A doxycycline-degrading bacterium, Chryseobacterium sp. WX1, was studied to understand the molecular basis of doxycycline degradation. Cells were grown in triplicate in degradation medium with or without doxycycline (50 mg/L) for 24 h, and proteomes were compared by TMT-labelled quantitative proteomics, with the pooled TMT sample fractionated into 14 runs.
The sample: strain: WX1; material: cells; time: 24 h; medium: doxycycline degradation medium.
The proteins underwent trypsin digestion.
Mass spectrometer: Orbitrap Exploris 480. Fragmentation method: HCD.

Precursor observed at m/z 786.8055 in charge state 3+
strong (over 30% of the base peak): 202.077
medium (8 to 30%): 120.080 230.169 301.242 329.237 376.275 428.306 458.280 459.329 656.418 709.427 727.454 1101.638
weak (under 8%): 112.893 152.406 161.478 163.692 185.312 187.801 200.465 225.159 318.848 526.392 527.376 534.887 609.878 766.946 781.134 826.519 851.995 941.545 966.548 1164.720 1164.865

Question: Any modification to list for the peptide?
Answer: Modified: yes (a TMT 6/10/11-plex tag on the N-terminus, deamidation on N7, a TMT 6/10/11-plex tag on K15 and a TMT 6/10/11-plex tag on K16).

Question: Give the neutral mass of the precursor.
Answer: In daltons, 2357.395, from (m/z − 1.00728) × 3.

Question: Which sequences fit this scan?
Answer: (tmt)-VVVEAVN(deam)GAAWDALK(tmt)K(tmt) [almost certain, 99%]

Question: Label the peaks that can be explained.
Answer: whole tag 230.17, a1 301.24, b1 329.24, y1 376.28, b2 428.31, y4^2+ 459.33, b3 527.38, y6^2+ 609.88, b4 656.42, y9^2+ 709.43, b5 727.45, y10^2+ 766.95, prec-NH3^3+ 781.13, b6 826.52, y12^2+ 852.00, b7 941.55

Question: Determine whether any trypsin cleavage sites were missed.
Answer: 1, on the C-terminal side of K15.

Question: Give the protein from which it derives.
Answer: OmpA family protein (EU348_11990, A0A411DNB2, Chryseobacterium indologenes), residues 458 to 473; number of other genes with the same peptide: 1.

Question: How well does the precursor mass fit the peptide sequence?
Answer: The calculated value is m/z 786.8048, and the resulting error is +0.8 ppm.